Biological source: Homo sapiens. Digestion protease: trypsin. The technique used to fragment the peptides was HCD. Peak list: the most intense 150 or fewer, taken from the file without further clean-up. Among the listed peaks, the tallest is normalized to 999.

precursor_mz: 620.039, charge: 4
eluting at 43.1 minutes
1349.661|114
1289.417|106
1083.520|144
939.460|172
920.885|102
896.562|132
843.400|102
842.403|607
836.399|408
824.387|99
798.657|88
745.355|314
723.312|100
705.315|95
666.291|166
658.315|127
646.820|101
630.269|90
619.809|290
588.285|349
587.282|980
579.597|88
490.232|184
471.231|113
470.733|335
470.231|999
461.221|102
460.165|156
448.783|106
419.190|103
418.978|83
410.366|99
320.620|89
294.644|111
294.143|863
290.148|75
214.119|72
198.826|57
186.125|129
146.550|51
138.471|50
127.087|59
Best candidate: NVM(ox)SAFGLTDDQVSGPPSAPAEDR 0.99
Molecular formula: C103H161N29O40S
Monoisotopic mass: 2476.1176 Da
Intensity explained: 81%
Cleavages seen: 13 of 23
From protein: Protein TFG (TFG, Q92734)
Location: 180-203
Organism: Homo sapiens
Stretches of unproven order: N1-V2, M3-F6, T9-V13, S14-G15, D23-R24
Peak labels:
186.125,a2
214.119,b2
290.148,y2
294.143,y5 2+
294.644,y5 2+ isotope
419.190,y3
460.165,internal TDDQ
461.221,y9-H2O 2+
470.231,y9 2+
470.733,y9 2+ isotope
471.231,y9 2+ 2nd isotope
490.232,y4
587.282,y5
588.285,y5 isotope
646.820,y13-H2O 2+
658.315,y6
666.291,b6
705.315,b7-H2O
723.312,b7
745.355,y7
824.387,y8-H2O
836.399,b8
842.403,y8
843.400,y8 isotope
939.460,y9
1083.520,y11